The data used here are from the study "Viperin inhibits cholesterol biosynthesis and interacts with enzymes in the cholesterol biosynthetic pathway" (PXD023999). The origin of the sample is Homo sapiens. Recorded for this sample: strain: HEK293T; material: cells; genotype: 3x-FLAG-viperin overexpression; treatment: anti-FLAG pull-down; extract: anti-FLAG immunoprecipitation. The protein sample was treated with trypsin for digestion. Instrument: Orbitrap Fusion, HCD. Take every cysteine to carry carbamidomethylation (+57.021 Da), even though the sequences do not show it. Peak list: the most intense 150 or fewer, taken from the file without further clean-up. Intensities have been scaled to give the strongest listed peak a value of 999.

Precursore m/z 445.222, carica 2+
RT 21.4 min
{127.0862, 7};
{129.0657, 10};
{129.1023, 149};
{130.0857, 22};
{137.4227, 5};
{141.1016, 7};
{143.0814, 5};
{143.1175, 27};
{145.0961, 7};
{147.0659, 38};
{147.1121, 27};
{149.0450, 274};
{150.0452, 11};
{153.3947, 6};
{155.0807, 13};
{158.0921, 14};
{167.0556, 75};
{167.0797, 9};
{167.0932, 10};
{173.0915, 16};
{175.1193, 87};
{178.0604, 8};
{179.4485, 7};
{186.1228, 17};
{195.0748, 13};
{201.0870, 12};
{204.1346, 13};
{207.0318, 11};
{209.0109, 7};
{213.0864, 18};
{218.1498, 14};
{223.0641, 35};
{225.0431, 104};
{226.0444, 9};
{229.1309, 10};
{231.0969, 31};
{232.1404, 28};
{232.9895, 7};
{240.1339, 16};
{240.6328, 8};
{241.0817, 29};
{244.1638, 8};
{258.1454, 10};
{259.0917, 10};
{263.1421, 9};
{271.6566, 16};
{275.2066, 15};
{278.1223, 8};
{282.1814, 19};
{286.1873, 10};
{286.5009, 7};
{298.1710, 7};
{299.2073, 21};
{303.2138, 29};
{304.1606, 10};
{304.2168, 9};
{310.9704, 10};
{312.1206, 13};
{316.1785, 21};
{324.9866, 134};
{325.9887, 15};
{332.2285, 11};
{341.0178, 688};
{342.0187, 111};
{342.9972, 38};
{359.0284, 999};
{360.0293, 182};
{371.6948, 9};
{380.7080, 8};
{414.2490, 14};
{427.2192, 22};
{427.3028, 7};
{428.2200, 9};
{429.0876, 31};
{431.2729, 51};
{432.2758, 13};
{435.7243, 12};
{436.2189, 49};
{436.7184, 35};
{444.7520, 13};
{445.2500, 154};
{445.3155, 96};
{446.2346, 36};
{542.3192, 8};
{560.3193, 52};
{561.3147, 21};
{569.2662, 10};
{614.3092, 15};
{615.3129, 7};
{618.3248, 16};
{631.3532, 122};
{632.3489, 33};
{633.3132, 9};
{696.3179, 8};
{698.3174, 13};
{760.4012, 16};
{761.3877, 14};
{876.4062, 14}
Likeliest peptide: EEAEQKR
Match confidence: near certain
Modifications: none
Intensity explained: 14%
Backbone bonds with an ion: 6 of 6
Protein's organism: Homo sapiens
Neutral mass: 888.429 Da
Stretches of unproven order: none
Peak labels:
m/z 158.0921: y1-NH3
m/z 175.1193: y1
m/z 231.0969: a2
m/z 241.0817: b2-H2O
m/z 259.0917: b2
m/z 271.6566: y4-H2O++
m/z 286.1873: y2-NH3
m/z 303.2138: y2
m/z 304.2168: y2 13C
m/z 312.1206: b3-H2O
m/z 316.1785: y5++
m/z 371.6948: y6-H2O++
m/z 380.7080: y6++
m/z 414.2490: y3-NH3
m/z 431.2729: y3
m/z 432.2758: y3 13C
m/z 436.2189: precursor-H2O++
m/z 436.7184: precursor-H2O++ 13C
m/z 560.3193: y4
m/z 631.3532: y5
m/z 760.4012: y6